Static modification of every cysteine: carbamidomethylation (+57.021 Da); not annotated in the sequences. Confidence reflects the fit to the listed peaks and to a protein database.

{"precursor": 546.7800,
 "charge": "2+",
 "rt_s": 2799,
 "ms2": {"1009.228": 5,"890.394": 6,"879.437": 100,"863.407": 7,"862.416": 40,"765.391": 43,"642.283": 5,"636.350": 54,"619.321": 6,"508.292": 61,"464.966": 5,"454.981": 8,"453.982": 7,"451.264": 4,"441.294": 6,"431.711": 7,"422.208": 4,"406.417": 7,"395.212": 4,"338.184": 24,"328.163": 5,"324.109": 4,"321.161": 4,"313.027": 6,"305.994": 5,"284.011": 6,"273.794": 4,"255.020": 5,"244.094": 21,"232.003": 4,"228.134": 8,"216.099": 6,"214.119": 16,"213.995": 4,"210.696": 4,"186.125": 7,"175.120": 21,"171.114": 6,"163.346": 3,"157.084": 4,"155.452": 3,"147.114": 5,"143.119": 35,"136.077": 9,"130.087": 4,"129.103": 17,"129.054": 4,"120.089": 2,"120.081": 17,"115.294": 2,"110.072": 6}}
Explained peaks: 175.120 (y1) | 338.184 (y2) | 508.292 (y4) | 636.350 (y5) | 765.391 (y6) | 879.437 (y7) | 214.119 (b2) | 328.163 (b3) | 642.283 (b6) | 321.161 (y2-NH3) | 619.321 (y5-NH3) | 862.416 (y7-NH3) | 431.711 (y7-NH3^2) | 186.125 (a2) | 143.119 (int. GL-CO) | 171.114 (int. GL) | 216.099 (int. NE-CO) | 228.134 (int. IN) | 244.094 (int. NE) | 136.077 (imm(Y))
Suggested sequence: [+43.0058]-GINEQGLYR 99%
Modifications: carbamylation on the N-terminus | Calculated monoisotopic mass: 1091.5360 Da | Precursor mass error: +8.7 ppm | Share of listed intensity explained: 74% | Bond coverage: 7 of 8 | Protein match: Rho GTPase-activating protein 26 (ARHGAP26, Q9UNA1) | Measured neutral mass: 1091.545 Da | Order not fixed by the main ion series: G1-I2

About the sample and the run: Sample origin: Homo sapiens. Digestion of the proteins employed trypsin. These are HCD spectra.